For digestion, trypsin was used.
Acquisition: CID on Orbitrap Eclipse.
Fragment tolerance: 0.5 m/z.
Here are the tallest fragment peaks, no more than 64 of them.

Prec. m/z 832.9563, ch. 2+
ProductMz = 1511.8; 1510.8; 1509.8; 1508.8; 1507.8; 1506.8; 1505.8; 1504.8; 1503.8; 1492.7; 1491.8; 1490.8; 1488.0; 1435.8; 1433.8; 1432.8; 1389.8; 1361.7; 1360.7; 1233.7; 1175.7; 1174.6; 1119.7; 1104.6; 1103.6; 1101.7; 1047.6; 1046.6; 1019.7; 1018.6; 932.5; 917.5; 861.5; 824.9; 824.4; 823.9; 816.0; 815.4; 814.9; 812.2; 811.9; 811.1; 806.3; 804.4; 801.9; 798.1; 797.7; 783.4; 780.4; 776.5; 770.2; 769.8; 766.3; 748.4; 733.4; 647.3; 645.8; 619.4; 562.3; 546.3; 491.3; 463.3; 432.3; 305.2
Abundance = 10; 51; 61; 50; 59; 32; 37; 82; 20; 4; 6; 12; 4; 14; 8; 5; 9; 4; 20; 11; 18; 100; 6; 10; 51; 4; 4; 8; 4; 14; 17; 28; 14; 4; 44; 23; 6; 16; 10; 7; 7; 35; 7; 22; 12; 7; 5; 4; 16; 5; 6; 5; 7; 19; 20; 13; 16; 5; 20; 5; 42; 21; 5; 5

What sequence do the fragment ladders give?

Since the precursor at m/z 832.9563 has charge 2+, its neutral mass is 1663.898 Da.

Reading the y ions from the C-terminus, with water plus a proton (19.018) as the start:
y(n) 432.3: +413.3 = a stretch of undetermined residues
y(n) 546.3: +114.0 = N
y(n) 647.3: +101.0 = T
y(n) 748.4: +101.1 = T
y(n) 861.5: +113.1 = L/I
y(n) 932.5: +71.0 = A
y(n) 1046.6: +114.1 = N
y(n) 1103.6: +57.0 = G
y(n) 1174.6: +71.0 = A
Remainder from the last y ion to MH+: 490.3 = W with the terminal +304.21

b series read N-terminus first; origin at a proton (1.007):
b1 491.3: +490.3 = W with the terminal +304.21
b2 562.3: +71.0 = A
b3 619.4: +57.1 = G
b4 733.4: +114.0 = N
b5 804.4: +71.0 = A
b6 917.5: +113.1 = L/I
b7 1018.6: +101.1 = T
b8 1119.7: +101.1 = T
b9 1233.7: +114.0 = N
b(n) 1389.8: +156.1 = perhaps R, or G + V (order unknown)
b(n) 1490.8: +101.0 = T
Subtract the last b ion from the whole peptide (MH+, less water): 156.1 = R

Sequence with mass gaps: [TMTpro]-WAGNALTTN<156.1>TR. I and L are not distinguished.

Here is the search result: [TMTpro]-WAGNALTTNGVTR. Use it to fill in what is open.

GV accounts for the 156.1 gap (calc. 156.090).
The whole peptide comes to 1663.897 Da, against 1663.898 measured.

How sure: 0.99
Marked peaks:
432.3  y4
463.3  a1
491.3  b1
546.3  y5
562.3  b2
619.4  b3
647.3  y6
733.4  b4
748.4  y7
776.5  a5
804.4  b5
824.4  prec-H2O 2+
861.5  y8
917.5  b6
932.5  y9
1018.6  b7
1019.7  b7 isotope
1046.6  y10
1047.6  y10 isotope
1101.7  b8-H2O
1103.6  y11
1104.6  y11 isotope
1119.7  b8
1174.6  y12
1175.7  y12 isotope
1233.7  b9
1389.8  b11
1490.8  b12
1491.8  b12 isotope